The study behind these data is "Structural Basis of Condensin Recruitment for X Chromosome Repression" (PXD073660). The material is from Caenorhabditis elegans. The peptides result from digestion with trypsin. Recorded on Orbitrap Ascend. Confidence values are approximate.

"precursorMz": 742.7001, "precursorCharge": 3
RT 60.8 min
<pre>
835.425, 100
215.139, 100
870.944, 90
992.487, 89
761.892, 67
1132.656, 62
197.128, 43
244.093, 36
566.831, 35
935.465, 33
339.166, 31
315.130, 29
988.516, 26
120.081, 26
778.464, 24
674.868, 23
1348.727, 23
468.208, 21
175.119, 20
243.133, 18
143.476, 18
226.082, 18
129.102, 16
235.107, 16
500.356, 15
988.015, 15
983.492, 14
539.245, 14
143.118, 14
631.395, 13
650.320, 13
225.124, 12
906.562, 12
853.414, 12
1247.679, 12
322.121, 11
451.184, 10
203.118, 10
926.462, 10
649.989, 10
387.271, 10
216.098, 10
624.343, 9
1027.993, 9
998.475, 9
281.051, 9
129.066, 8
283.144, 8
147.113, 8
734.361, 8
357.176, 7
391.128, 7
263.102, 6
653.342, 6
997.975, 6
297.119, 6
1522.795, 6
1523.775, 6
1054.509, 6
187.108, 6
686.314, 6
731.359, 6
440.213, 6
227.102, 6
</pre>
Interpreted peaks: none made
Rank 1: no confident match